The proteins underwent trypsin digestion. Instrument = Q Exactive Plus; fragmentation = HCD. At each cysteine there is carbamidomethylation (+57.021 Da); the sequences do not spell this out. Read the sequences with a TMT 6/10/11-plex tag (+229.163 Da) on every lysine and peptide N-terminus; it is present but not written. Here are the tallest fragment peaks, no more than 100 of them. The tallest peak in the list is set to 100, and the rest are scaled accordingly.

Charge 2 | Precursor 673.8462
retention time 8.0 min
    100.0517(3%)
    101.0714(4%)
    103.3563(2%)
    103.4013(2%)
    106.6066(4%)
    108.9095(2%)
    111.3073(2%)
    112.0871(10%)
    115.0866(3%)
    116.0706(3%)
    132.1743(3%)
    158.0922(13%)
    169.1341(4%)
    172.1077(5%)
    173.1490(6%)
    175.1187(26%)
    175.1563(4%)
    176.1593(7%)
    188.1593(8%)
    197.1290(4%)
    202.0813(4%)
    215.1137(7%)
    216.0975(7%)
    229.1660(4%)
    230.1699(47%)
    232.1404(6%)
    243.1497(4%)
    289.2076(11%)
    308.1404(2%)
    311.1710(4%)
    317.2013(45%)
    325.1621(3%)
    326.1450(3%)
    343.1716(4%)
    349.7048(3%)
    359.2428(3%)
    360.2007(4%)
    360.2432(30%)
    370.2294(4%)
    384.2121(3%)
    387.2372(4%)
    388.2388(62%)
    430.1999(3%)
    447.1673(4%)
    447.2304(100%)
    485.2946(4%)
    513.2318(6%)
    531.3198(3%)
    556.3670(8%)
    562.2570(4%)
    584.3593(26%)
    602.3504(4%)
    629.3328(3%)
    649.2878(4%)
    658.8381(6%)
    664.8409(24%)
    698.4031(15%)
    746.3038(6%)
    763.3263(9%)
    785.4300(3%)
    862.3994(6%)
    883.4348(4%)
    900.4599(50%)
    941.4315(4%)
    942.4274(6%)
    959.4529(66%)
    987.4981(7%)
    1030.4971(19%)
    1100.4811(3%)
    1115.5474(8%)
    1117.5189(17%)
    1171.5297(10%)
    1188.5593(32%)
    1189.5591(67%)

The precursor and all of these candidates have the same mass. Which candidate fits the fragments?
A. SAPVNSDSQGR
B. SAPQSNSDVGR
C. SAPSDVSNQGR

Answer: A
The b and y ion matches total 19 for A, 9 for B and 11 for C.

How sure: very high, 99%
Annotation:
imm(Q) 101.0714
imm(R-NH3) 112.0871
y1-NH3 158.0922
internal-PV-CO 169.1341
y1 175.1187
internal-PV 197.1290
internal-NS 202.0813
y2-NH3 215.1137
internal-SQ 216.0975
intact tag 230.1699
y2 232.1404
a1 289.2076
internal-PVN 311.1710
b1 317.2013
y3-NH3 343.1716
y3 360.2007
a2 360.2432
b2-H2O 370.2294
b2 388.2388
y4-NH3 430.1999
y4 447.2304
b3 485.2946
internal-PVNSD 513.2318
a4 556.3670
y5 562.2570
b4 584.3593
y6 649.2878
precursor-H2O^2 664.8409
b5 698.4031
y7-NH3 746.3038
y7 763.3263
b6 785.4300
y8 862.3994
b7-NH3 883.4348
b7 900.4599
y9-NH3 942.4274
y9 959.4529
b8 987.4981
y10 1030.4971
b9 1115.5474